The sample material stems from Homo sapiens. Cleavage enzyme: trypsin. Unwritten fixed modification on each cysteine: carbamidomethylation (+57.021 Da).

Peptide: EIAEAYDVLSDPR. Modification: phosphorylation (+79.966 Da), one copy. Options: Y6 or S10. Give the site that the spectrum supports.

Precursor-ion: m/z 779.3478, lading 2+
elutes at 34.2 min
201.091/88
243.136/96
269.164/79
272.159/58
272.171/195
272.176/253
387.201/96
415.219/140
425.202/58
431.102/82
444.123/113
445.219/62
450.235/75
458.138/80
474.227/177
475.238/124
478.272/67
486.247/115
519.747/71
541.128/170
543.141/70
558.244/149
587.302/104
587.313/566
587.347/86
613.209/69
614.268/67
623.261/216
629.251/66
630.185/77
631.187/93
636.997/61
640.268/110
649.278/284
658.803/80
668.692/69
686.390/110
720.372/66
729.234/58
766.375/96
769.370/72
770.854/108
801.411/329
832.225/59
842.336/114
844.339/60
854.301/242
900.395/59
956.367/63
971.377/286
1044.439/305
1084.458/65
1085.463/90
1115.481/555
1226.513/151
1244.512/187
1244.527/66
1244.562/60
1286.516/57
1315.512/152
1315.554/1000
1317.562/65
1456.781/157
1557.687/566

The site turns out to be Y6: EIAEAY[+79.9663]DVLSDPR. Placement on Y6 fits y5 at 587.313, y7 at 801.411 and b8 at 971.377; placement on S10 does not.

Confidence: firm, 99%
Peaks accounted for:
243.136  b2
272.171  y2
387.201  y3
415.219  DVLS internal
425.202  b4-H2O
474.227  y4
558.244  y9^2+
587.313  y5
649.278  y11-H2O^2+
686.390  y6
801.411  y7
854.301  b7-H2O
971.377  b8
1044.439  y8
1084.458  b9
1115.481  y9
1226.513  y10-H2O
1244.512  y10
1286.516  b11
1315.554  y11
1557.687  parent